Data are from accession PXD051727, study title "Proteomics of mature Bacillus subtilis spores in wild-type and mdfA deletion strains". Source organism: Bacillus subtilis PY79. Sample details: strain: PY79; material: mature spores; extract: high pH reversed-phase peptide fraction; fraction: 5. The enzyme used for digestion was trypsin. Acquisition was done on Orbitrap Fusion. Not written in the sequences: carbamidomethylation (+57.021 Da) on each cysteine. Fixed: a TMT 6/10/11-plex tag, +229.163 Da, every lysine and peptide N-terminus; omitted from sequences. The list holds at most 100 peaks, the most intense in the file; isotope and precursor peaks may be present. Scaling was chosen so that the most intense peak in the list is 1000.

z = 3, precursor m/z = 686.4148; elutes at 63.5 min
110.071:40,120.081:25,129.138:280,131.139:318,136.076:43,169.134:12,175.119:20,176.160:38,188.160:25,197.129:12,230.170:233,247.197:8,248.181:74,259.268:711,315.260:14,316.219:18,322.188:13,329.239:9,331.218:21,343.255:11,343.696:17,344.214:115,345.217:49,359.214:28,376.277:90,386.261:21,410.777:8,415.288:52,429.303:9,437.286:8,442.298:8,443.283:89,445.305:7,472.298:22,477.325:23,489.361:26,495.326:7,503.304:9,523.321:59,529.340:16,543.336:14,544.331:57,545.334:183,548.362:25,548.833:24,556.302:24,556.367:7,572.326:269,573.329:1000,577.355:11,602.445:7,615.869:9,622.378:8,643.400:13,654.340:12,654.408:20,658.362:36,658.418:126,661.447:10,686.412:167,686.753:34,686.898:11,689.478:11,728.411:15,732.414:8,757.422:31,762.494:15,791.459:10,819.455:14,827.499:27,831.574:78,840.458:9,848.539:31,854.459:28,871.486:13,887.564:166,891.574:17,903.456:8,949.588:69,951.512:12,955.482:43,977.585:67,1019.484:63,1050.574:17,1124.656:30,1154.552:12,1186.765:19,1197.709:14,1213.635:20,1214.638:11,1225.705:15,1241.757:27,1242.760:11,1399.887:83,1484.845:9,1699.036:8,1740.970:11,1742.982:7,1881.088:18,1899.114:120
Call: ELAN[Deamidated]GRPVVTTSLLK
Match confidence: 0.90
Mods: deamidation on N4
Calculated monoisotopic mass: 2056.2298 Da
Mass error: -3.5 ppm
Species: Bacillus subtilis
Neutral mass: 2056.223 Da
Order taken from the database: G5-R6, P7-V9
Peak labels: reporter 129.138 | reporter 131.139 | tag ion 230.170 | a1 331.218 | b1 359.214 | y1 376.277 | y6-H2O++ 437.286 | b2 472.298 | y2 489.361 | b3 543.336 | y3 602.445 | b4 658.362 | y4 689.478 | b12++ 728.411 | b6-NH3 854.459 | b6 871.486 | y6 891.574 | b7-NH3 951.512 | b8-NH3 1050.574 | y9 1186.765 | y11 1399.887 | y14 1699.036